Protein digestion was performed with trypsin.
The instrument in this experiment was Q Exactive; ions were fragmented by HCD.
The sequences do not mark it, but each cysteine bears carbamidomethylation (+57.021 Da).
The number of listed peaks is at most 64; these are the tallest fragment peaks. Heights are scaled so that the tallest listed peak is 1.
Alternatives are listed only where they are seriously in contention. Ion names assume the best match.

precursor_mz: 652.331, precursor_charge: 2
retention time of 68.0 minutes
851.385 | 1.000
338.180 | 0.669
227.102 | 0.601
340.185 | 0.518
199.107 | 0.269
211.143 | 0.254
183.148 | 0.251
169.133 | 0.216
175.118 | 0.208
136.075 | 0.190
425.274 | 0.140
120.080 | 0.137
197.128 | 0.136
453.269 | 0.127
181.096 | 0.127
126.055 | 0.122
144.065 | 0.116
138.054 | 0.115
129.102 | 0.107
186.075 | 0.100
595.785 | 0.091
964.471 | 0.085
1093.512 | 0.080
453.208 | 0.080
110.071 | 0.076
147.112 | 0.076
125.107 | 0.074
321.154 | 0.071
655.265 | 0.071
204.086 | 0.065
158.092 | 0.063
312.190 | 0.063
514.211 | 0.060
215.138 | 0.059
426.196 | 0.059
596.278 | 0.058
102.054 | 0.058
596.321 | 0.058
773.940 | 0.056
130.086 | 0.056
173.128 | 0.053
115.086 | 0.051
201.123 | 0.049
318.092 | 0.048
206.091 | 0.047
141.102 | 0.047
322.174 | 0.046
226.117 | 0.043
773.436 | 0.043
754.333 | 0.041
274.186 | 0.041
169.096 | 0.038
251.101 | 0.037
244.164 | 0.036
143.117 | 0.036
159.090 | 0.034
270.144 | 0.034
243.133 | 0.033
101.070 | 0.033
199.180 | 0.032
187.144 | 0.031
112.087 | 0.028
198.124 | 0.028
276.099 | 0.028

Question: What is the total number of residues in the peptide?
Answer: It contains 11 residues.

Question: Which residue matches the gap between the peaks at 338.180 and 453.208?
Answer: A difference of 115.028 is observed; it matches aspartate (D), residue mass 115.027.

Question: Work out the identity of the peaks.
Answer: {"E immonium": 102.054, "R-NH3 immonium": 112.087, "Y immonium": 136.075, "y(1)-NH3": 158.092, "internal PV-CO": 169.133, "y(1)": 175.118, "a(2)": 183.148, "internal PV": 197.128, "internal PE-CO": 199.107, "b(2)": 211.143, "internal EI-CO": 215.138, "internal PE": 227.102, "internal EI": 243.133, "a(3)": 312.190, "internal SDD": 318.092, "y(2)-NH3": 321.154, "b(3)-H2O": 322.174, "y(2)": 338.180, "b(3)": 340.185, "a(4)": 425.274, "y(7)^2": 426.196, "y(3)": 453.208, "b(4)": 453.269, "internal PVSDD": 514.211, "y(10)^2": 595.785, "y(5)": 655.265, "y(6)": 754.333, "y(7)": 851.385, "y(8)": 964.471, "y(9)": 1093.512}

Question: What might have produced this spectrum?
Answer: LPEIPVSDDYR, probability 0.99

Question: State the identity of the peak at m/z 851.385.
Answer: m/z 851.385: y(7), the last 7 residues (PVSDDYR), charge 1+.

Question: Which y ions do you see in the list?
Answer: y1, y2, y3, y5, y6, y7, y8, y9 and y10.